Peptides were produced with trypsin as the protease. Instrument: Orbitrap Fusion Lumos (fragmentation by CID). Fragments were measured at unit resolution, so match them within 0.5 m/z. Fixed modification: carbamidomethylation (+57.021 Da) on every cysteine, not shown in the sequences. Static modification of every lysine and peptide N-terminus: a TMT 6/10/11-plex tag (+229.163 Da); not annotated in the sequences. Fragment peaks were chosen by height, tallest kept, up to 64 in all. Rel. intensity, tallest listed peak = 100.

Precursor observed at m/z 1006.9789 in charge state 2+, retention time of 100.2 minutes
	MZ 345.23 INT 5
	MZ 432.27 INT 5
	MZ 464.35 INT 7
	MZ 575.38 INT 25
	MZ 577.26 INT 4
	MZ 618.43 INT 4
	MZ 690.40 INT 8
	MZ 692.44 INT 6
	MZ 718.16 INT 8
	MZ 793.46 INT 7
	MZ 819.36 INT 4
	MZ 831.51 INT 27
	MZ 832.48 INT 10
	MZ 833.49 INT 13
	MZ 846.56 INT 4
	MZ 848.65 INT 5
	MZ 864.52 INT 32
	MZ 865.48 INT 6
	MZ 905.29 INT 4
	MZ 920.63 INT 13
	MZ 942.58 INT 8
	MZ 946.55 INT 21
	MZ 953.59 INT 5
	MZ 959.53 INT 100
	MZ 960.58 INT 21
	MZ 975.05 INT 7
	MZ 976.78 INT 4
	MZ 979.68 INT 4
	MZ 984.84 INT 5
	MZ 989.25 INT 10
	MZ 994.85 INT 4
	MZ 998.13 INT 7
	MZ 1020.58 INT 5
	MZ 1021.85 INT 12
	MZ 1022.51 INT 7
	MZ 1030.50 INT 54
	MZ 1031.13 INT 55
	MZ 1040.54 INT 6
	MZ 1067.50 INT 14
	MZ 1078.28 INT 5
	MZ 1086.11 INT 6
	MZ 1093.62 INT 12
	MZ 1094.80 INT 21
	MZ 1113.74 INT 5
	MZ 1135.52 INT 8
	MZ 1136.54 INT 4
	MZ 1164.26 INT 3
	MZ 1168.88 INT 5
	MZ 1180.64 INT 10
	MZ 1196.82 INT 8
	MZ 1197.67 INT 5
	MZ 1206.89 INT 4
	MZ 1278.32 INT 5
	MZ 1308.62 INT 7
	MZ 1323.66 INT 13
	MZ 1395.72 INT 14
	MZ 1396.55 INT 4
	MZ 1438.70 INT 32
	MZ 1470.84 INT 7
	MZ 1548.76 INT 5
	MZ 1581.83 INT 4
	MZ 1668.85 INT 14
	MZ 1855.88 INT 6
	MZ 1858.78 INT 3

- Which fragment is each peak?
  - 345.23: b1
- 432.27: b2
- 575.38: y5
- 618.43: b3
- 690.40: y6
- 819.36: y7
- 833.49: b5
- 920.63: y8
- 946.55: b6
- 998.13: parent-H2O 2+
- 1067.50: y9
- 1093.62: b7
- 1180.64: y10
- 1308.62: y11
- 1323.66: b9
- 1395.72: y12
- 1396.55: y12 isotope
- 1438.70: b10
- 1581.83: y13
- 1668.85: y14

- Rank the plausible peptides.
  1) DSWSQLFTEDSQGQR: 0.99

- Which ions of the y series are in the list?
  y5, y6, y7, y8, y9, y10, y11, y12, y13 and y14.